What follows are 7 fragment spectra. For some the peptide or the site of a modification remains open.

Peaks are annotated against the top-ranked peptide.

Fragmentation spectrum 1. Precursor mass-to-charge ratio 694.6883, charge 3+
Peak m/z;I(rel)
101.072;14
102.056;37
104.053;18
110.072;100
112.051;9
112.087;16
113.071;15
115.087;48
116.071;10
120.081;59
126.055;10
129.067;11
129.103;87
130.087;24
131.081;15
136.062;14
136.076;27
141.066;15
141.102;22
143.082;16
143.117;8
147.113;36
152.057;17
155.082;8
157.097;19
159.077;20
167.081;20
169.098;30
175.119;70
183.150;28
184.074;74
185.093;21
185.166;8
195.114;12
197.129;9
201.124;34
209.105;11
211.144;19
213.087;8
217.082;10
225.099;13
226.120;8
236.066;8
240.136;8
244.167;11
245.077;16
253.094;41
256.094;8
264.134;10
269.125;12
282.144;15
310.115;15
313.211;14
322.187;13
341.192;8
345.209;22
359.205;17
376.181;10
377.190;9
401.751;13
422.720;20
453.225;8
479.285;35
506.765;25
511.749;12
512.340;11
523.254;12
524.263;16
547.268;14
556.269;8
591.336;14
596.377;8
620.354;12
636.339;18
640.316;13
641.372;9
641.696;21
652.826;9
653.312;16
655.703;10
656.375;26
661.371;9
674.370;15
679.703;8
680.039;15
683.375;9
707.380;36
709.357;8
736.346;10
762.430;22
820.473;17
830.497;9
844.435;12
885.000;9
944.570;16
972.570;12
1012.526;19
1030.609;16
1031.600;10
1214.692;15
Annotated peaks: 147.11 y1 | 376.18 y3 | 523.25 y4 | 636.34 y5 | 707.38 y6 | 844.44 y7 | 422.72 y7++ | 1012.53 y9 | 506.77 y9++ | 143.08 b2 | 240.14 b3 | 129.10 y1-H2O | 130.09 y1-NH3 | 762.43 b8-H3PO4 | 972.57 b10-H3PO4 | 115.09 a2 | 322.19 HAL internal | 341.19 PSR internal | 110.07 immonium H | 112.09 immonium R-NH3 | 120.08 immonium F
Call: AAPSRPLS[Phospho]PLPAHALFNDK (prob. 95%)

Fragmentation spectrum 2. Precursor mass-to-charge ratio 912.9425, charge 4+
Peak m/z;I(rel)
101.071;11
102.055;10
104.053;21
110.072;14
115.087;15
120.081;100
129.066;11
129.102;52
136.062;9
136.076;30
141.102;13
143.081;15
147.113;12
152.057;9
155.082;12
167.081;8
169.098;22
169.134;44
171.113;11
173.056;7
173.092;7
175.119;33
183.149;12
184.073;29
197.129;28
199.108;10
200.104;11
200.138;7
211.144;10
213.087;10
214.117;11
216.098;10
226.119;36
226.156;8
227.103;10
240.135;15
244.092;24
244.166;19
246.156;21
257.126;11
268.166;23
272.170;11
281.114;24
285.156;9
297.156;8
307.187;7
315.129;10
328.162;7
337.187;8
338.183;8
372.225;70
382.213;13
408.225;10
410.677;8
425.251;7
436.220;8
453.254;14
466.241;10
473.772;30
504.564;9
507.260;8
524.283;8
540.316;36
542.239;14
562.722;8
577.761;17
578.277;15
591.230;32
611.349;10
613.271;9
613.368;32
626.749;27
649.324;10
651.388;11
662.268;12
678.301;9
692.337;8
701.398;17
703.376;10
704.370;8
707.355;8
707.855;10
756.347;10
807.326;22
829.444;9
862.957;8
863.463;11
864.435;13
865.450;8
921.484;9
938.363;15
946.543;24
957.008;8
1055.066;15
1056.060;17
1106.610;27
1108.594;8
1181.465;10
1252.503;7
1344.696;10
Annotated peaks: 147.11 y1 | 244.17 y2 | 651.39 y7 | 946.54 y10 | 473.77 y10++ | 129.07 b2 | 200.10 b3 | 297.16 b4 | 701.40 b7 | 129.10 y1-H2O | 226.16 y2-H2O | 101.07 a2 | 102.06 immonium E | 120.08 immonium F | 136.08 immonium Y
Call: AGAPLYKAPT[Phospho]PNGEN[Deamidated]GKNQYTFDSVPPTPGPGVPK via the M+1 peak (prob. 35%) / AGAPLYKAPT[Phospho]PN[Deamidated]GENGKNQYTFDSVPPTPGPGVPK via the M+1 peak (prob. 35%) / AGAPLYKAPT[Phospho]PNGENGKN[Deamidated]QYTFDSVPPTPGPGVPK via the M+1 peak (prob. 5%)

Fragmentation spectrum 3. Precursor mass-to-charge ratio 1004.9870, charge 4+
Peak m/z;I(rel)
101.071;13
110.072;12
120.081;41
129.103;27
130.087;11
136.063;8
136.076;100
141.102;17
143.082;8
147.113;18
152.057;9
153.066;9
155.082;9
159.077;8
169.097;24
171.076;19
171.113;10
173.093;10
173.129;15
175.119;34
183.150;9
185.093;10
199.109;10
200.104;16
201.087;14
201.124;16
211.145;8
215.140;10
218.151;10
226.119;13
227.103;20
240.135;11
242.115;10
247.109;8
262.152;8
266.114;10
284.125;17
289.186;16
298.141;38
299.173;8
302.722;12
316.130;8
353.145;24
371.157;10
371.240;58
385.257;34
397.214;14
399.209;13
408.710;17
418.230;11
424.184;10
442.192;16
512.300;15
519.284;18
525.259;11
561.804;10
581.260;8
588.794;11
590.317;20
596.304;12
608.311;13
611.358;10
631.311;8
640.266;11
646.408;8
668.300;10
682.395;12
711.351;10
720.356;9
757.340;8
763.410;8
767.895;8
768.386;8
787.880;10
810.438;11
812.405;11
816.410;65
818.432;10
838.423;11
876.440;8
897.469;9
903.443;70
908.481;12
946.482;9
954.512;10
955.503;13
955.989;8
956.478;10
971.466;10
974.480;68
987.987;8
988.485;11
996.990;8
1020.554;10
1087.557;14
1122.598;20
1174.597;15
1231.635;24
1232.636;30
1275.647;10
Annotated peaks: 147.11 y1 | 218.15 y2 | 289.19 y3 | 418.23 y4 | 519.28 y5 | 590.32 y6 | 816.41 y8 | 408.71 y8++ | 903.44 y9 | 974.48 y10 | 1087.56 y11 | 1174.60 y12 | 1275.65 y13 | 215.14 b2 | 371.24 b3 | 720.36 b14++ | 812.41 b16++ | 876.44 b17++ | 608.31 b18+++ | 129.10 y1-H2O | 130.09 y1-NH3 | 201.12 y2-NH3 | 956.48 y10-H2O | 512.30 b10-H3PO4++ | 711.35 b14-H2O++ | 767.90 b15-H2O++ | 768.39 b15-NH3++ | 946.48 b19-H2O++ | 996.99 b20-H2O++ | 143.08 AA internal | 155.08 PG internal | 159.08 AS internal | 173.09 TA internal | 185.09 SP internal | 199.11 PE-CO internal | 200.10 AQ internal | 201.09 EA internal | 227.10 PE internal | 298.14 PEA internal | 101.07 immonium Q | 136.08 immonium Y
Call: TLRPGS[Phospho]KTSISSGSIAQASTYSGSTAYTSIASPEATEAAK via the M+2 peak (prob. 35%) / TLRPGSKTS[Phospho]ISSGSIAQASTYSGSTAYTSIASPEATEAAK via the M+2 peak (prob. 20%) / TLRPGSKT[Phospho]SISSGSIAQASTYSGSTAYTSIASPEATEAAK via the M+2 peak (prob. 15%) / TLRPGSKTSISSGS[Phospho]IAQASTYSGSTAYTSIASPEATEAAK via the M+2 peak (prob. 5%)
The doubt is over which residue is modified.

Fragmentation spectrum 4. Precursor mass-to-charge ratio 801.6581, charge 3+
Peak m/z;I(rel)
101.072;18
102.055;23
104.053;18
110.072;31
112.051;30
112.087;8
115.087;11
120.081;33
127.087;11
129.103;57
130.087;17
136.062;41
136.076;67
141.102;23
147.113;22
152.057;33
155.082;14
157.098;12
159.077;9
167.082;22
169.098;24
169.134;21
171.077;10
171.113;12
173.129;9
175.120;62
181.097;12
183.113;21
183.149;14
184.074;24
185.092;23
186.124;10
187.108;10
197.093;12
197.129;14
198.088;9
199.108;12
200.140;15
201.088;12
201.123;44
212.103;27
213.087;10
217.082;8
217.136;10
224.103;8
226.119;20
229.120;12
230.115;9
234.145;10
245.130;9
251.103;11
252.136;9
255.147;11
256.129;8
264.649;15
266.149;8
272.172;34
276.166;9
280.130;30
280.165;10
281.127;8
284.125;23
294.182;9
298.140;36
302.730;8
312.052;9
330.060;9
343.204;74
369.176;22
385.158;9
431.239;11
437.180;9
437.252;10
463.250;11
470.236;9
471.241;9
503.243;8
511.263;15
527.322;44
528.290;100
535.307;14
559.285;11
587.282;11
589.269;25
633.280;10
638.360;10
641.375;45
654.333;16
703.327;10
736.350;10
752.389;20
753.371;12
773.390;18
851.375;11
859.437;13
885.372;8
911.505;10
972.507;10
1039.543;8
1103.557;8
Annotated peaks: 175.12 y1 | 431.24 y4 | 528.29 y5 | 264.65 y5++ | 641.38 y6 | 911.51 y9 | 511.26 y5-NH3 | 101.07 immonium Q | 104.05 immonium M | 112.09 immonium R-NH3 | 136.08 immonium Y
Call: S[Phospho]SGAST[Phospho]PNYGMDYGNVLPAGQR via the M+1 peak (prob. 10%) / SSGAS[Phospho]T[Phospho]PNYGMDYGNVLPAGQR via the M+1 peak (prob. 5%) / SSGAST[Phospho]PNYGMDY[Phospho]GNVLPAGQR via the M+1 peak (prob. 5%) / S[Phospho]SGASTPNYGMDY[Phospho]GNVLPAGQR via the M+1 peak (prob. 5%)
The doubt is over which residue is modified.

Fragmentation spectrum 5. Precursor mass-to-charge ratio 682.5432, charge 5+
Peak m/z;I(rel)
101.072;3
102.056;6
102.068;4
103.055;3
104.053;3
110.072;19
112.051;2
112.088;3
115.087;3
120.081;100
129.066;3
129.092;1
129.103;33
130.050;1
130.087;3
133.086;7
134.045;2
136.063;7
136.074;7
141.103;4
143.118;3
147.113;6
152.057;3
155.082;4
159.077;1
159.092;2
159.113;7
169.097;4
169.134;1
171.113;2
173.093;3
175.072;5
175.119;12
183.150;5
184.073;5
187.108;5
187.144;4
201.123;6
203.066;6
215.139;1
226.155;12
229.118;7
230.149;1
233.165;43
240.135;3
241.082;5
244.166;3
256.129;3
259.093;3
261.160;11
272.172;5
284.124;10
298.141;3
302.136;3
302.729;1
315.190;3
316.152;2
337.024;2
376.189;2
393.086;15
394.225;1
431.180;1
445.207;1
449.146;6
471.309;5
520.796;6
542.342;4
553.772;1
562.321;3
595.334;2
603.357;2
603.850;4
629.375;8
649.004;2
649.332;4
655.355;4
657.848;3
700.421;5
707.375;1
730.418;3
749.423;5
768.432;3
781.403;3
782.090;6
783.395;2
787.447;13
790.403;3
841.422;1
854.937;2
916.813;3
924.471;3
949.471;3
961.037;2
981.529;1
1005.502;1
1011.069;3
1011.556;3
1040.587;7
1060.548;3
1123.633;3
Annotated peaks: 175.12 y1 | 272.17 y2 | 471.31 y4 | 542.34 y5 | 629.38 y6 | 315.19 y6++ | 787.45 y8 | 394.23 y8++ | 1040.59 y11 | 520.80 y11++ | 924.47 y18++ | 782.09 y23+++ | 949.47 y27+++ | 261.16 b2 | 376.19 b3 | 1123.63 y12-H3PO4 | 562.32 y12-H3PO4++ | 1011.07 y21-H3PO4++ | 445.21 b4-H2O | 233.17 a2 | 143.12 GL-CO internal | 155.08 PG internal | 159.08 TG internal | 159.11 SV-CO internal | 169.10 SV-H2O internal | 171.11 GL internal | 175.07 DS-CO internal | 187.11 SV internal | 201.12 LD-CO internal | 203.07 DS internal | 226.16 PK internal | 229.12 LD internal | 230.15 KT internal | 241.08 EE-H2O internal | 259.09 EE internal | 284.12 DSV-H2O internal | 298.14 LDS-H2O internal | 302.14 DSV internal | 316.15 LDS internal | 431.18 DSVE internal | 102.06 immonium E | 112.09 immonium R-NH3 | 120.08 immonium F
Call: FLDSVEEEDPKTGLGTSRPKT[Phospho]PGVSASAAKPR via the M+1 peak (prob. 80%)

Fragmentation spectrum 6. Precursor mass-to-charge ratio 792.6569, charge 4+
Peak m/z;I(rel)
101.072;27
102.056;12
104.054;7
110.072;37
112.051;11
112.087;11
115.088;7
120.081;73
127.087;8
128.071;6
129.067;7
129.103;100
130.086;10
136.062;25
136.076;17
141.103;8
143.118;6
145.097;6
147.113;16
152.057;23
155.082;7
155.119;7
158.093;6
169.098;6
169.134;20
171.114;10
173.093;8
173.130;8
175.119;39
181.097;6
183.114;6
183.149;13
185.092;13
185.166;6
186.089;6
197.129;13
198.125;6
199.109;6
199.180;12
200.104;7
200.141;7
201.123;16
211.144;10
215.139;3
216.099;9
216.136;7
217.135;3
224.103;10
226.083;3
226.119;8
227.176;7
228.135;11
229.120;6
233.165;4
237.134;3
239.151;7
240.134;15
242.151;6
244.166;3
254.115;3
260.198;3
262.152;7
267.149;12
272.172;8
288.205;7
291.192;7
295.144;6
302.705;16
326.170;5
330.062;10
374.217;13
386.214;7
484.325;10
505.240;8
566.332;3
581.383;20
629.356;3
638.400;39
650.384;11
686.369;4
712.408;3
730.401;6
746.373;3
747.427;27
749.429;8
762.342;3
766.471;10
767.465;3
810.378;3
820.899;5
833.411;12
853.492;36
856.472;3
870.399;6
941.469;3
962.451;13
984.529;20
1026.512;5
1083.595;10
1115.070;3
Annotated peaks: 175.12 y1 | 288.21 y2 | 484.33 y4 | 581.38 y5 | 291.19 y5++ | 638.40 y6 | 766.47 y7 | 853.49 y8 | 984.53 y9 | 1083.60 y10 | 216.14 b2 | 810.38 b7 | 158.09 y1-NH3 | 749.43 y7-NH3 | 747.43 y14-H2O++ | 198.13 b2-H2O | 199.11 b2-NH3 | 712.41 b7-H3PO4 | 326.17 PVE internal | 101.07 immonium Q | 102.06 immonium E | 104.05 immonium M | 112.09 immonium R-NH3 | 120.08 immonium F
Call: KSSS[Phospho]IVQKPVEEFDKTAQVMSQGPPVIR via the M+2 peak (prob. 40%) / KSS[Phospho]SIVQKPVEEFDKTAQVMSQGPPVIR via the M+2 peak (prob. 30%) / KSSSIVQKPVEEFDKT[Phospho]AQVMSQGPPVIR via the M+2 peak (prob. 15%)
The doubt is over which residue is modified.

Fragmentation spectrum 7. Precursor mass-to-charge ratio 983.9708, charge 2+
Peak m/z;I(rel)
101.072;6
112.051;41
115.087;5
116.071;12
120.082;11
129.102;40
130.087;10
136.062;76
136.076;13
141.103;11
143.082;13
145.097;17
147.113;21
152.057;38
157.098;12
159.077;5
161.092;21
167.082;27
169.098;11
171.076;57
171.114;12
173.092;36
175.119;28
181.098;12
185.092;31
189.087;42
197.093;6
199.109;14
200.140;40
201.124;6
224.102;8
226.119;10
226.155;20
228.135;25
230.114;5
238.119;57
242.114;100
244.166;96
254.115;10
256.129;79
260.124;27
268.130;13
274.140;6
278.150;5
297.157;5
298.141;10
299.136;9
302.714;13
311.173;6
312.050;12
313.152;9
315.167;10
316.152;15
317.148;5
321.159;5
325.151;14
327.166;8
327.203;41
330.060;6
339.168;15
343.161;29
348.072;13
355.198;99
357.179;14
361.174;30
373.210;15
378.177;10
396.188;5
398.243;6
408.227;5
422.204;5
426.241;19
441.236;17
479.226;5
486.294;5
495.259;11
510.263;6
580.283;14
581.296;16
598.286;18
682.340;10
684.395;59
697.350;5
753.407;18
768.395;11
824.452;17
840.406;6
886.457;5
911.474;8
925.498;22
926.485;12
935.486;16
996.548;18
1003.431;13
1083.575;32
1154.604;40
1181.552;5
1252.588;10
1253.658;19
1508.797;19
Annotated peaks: 147.11 y1 | 244.17 y2 | 373.21 y3 | 486.29 y4 | 684.40 y6 | 1181.55 y11 | 1252.59 y12 | 189.09 b2 | 260.12 b3 | 361.17 b4 | 129.10 y1-H2O | 130.09 y1-NH3 | 226.16 y2-H2O | 355.20 y3-H2O | 753.41 y7-H3PO4 | 824.45 y8-H3PO4 | 925.50 y9-H3PO4 | 996.55 y10-H3PO4 | 1083.58 y11-H3PO4 | 1154.60 y12-H3PO4 | 1508.80 y16-H3PO4 | 171.08 b2-H2O | 242.11 b3-H2O | 343.16 b4-H2O | 598.29 b7-H2O | 697.35 b8-H2O | 768.40 b9-H2O | 161.09 a2 | 145.10 TA-CO internal | 157.10 PS-CO internal | 159.08 SA internal | 167.08 PS-H2O internal | 171.11 AV internal | 173.09 TA internal | 181.10 TP-H2O internal | 185.09 PS internal | 199.11 TP internal | 230.11 ASA internal | 238.12 PSA-H2O internal | 256.13 PSA internal | 274.14 TAT internal | 357.18 ATPS internal | 441.24 PTLE internal
Call: STATPSAVASATAS[Phospho]PTLEPK (prob. 98%)

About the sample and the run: Sample: Neurospora crassa. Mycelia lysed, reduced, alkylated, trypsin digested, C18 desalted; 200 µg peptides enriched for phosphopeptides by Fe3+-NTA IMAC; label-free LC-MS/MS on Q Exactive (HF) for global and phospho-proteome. The digesting enzyme was trypsin.